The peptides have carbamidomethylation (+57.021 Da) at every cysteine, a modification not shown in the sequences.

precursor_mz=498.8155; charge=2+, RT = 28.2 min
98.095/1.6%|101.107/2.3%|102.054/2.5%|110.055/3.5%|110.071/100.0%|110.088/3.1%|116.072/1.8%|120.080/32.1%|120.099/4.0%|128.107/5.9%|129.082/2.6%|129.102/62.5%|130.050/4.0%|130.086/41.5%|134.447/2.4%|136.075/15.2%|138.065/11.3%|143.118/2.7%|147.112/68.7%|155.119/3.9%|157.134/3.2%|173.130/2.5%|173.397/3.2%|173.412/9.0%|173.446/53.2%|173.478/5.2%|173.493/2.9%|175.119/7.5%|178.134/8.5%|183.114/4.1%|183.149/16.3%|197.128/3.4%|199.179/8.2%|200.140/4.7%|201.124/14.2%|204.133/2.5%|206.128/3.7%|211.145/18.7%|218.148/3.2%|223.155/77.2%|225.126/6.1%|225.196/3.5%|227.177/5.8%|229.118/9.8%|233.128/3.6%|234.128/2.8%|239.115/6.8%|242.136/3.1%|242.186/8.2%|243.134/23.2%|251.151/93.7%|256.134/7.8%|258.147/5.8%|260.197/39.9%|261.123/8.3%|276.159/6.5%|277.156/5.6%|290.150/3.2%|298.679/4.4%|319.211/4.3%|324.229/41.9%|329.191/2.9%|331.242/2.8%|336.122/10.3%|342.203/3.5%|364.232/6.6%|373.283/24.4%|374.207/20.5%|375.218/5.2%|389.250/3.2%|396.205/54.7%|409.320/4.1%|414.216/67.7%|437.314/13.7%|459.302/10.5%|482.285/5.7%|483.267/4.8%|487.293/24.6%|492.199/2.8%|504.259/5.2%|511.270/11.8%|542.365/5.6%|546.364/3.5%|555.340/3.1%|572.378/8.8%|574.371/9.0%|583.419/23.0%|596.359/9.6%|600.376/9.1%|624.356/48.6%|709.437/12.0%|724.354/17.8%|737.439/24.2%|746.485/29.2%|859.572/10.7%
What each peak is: K immonium 101.107, H immonium 110.071, y1-H2O 129.102, y1-NH3 130.086, Y immonium 136.075, y1 147.112, PI-CO internal 183.149, IL-CO internal 199.179, PI internal 211.145, a2 223.155, IL internal 227.177, YP-CO internal 233.128, y2-H2O 242.186, b2 251.151, b4++ 256.134, y2 260.197, YP internal 261.123, LY internal 277.156, PIL internal 324.229, y3 373.283, LYP internal 374.207, b3-H2O 396.205, b3 414.216, PILL internal 437.314, LYPI internal 487.293, b4 511.270, y5 583.419, a5 596.359, b5 624.356, b6 737.439, y6 746.485, y7 859.572
First choice: HLYPILLK, 99%
Modified residues: none | Elemental formula: C50H81N11O10 | Theoretical neutral mass: 995.6168 Da | Precursor error: -0.3 ppm | Intensity explained: 70% | Bonds covered: 7 of 7 | Species: Fusobacterium nucleatum | Neutral mass: 995.616 Da

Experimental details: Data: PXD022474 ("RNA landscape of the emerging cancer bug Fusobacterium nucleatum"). Biological source: Fusobacterium nucleatum subsp. nucleatum ATCC 23726. Sample conditions: strain: ATCC 23726. Enzyme used for proteolysis: trypsin. For these measurements the instrument was Orbitrap Fusion and fragmentation was done by HCD.